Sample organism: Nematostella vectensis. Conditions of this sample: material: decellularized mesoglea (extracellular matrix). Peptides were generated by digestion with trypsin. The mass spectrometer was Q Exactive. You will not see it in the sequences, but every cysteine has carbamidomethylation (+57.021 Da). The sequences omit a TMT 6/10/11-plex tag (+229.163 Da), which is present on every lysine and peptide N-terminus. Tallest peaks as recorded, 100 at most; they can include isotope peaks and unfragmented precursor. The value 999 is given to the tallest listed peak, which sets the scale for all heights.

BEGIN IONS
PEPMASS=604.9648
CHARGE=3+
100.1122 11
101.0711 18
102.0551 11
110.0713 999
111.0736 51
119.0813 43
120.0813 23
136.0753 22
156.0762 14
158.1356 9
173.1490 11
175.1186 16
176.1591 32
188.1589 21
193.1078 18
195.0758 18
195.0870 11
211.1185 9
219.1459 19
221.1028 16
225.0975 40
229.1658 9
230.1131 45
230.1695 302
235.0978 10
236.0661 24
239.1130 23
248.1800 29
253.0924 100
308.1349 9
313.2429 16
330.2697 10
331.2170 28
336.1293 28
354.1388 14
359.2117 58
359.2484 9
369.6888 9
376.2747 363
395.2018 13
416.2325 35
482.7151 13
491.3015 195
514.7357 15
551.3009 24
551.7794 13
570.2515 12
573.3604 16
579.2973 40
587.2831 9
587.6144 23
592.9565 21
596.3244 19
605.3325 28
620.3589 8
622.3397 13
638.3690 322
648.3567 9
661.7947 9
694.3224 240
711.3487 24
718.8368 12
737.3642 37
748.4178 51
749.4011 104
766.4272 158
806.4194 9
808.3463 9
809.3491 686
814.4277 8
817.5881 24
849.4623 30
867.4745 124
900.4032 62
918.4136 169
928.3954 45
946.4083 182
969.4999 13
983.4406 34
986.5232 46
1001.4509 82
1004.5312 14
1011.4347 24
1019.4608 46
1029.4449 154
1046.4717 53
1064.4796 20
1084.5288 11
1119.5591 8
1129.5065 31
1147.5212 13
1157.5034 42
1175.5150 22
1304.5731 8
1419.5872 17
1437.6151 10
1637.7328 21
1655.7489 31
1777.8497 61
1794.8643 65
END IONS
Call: EGYDDHTQFDK, 99%
Chemical formula: C74[13C]8H119N17[15N]2O27; Calculated monoisotopic mass: 1811.8732 Da; Precursor mass error: -0.3 ppm; Matched intensity: 80%; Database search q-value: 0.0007; Taxon: Nematostella vectensis; Precursor neutral mass: 1811.873 Da
Assigned peaks:
- y1+, 376.2747
- y2+, 491.3015
- y3+, 638.3690
- y4+, 766.4272
- y5+, 867.4745
- y6+, 1004.5312
- y7+, 1119.5591
- b1+, 359.2117
- b2+, 416.2325
- b3+, 579.2973
- b4+, 694.3224
- b5+, 809.3491
- b6+, 946.4083
- b8+, 1175.5150
- b9++, 661.7947
- b10+, 1437.6151
- y1-NH3+, 359.2484
- y3-H2O+, 620.3589
- y4-H2O+, 748.4178
- y4-NH3+, 749.4011
- y5-H2O+, 849.4623
- y6-H2O+, 986.5232
- y10-H2O++, 718.8368
- b6-H2O+, 928.3954
- b7-H2O+, 1029.4449
- b8-H2O+, 1157.5034
- b9-H2O+, 1304.5731
- b10-H2O+, 1419.5872
- a1+, 331.2170
- a3+, 551.3009
- a6+, 918.4136
- a8+, 1147.5212
- internal HT-CO, 211.1185
- internal HT-H2O, 221.1028
- internal DH-CO, 225.0975
- internal TQ, 230.1131
- internal HT, 239.1130
- internal DH, 253.0924
- internal DHT-H2O, 336.1293
- internal DHT, 354.1388
- imm. Q, 101.0711
- imm. E, 102.0551
- imm. H, 110.0713
- imm. F, 120.0813
- imm. Y, 136.0753
- tag ion, 230.1695
- imm. H 13C, 111.0736